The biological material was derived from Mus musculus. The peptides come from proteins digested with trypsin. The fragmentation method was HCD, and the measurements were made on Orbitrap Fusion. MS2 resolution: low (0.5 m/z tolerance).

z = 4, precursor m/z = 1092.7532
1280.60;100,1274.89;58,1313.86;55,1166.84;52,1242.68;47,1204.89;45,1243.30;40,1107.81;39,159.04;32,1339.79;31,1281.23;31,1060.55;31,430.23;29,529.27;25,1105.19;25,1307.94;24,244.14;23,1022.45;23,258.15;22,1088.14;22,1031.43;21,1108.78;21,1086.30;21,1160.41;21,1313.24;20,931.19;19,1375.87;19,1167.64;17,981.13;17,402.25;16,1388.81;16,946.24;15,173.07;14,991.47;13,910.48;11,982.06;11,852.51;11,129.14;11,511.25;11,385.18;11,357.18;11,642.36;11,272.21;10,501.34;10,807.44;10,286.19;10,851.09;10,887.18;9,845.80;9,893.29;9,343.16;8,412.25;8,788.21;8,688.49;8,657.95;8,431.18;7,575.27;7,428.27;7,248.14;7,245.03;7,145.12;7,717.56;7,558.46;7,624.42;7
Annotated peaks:
  248.14 y2
  910.48 y7
  1375.87 y11
  688.49 y11²⁺
  788.21 y13²⁺
  807.44 y20³⁺
  1388.81 y23²⁺
  1166.84 y29³⁺
  1204.89 y30³⁺
  1242.68 y31³⁺
  1280.60 y32³⁺
  173.07 b2
  244.14 b3
  430.23 b4
  529.27 b5
  642.36 b6
  129.14 y1-H2O
  343.16 y3-H2O
  575.27 y9-H2O²⁺
  412.25 b4-H2O
  511.25 b5-H2O
  624.42 b6-H2O
  145.12 a2
  402.25 a4
  501.34 a5
  852.51 b8-H2O or y14²⁺
  893.29 y22³⁺ or y7-NH3
  1274.89 y21²⁺ or b22²⁺
  1088.14 precursor-H2O⁴⁺
  159.04 imm(W)
  431.18 b4 13C
Suggested sequence: TAAWVLNNGQYEEDVEETEQNQDEAKHAEKYEQEITK via the M+1 peak, 0.65; TAAWVLNNGQYEEDVEETEQN(+0.98)QDEAKHAEKYEQEITK, 0.10; TAAWVLNNGQYEEDVEETEQNQ(+0.98)DEAKHAEKYEQEITK, 0.10
Precursor neutral mass: 4366.984 Da (M+1 peak)